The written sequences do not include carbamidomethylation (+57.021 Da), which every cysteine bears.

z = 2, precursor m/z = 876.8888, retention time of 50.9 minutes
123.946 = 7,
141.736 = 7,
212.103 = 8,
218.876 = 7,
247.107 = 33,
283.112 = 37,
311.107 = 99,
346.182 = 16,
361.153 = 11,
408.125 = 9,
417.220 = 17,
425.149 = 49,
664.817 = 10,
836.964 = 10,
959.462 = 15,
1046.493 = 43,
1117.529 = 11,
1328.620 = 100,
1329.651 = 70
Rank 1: M[Oxidation]YNPNASGGNNTVAGNR
Estimated confidence: 90%
Other possibilities: none found
Modified residues: oxidation on M1; Calculated mass: 1751.7645 Da; Order not fixed by the main ion series: M1-Y2, P4-N5, G8-V13, G15-R17
Fragment matches:
212.103	int(NP)
247.107	b2-CH4SO
283.112	a2
311.107	b2
346.182	y3
408.125	b3-NH3
417.220	y4
425.149	b3
664.817	y14^2+
959.462	y10
1046.493	y11
1117.529	y12
1328.620	y14

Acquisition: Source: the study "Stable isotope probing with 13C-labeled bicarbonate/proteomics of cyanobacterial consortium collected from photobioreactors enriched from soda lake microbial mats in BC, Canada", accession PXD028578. The sample is from Phormidium sp. OSCR. Conditions of this sample: material: cell pellet; treatment: 13C-bicarbonate (2% 13C); setting: stirred photobioreactor, 16:8 h light:dark. Digest: trypsin. Spectra were acquired by HCD fragmentation; the instrument was Q Exactive.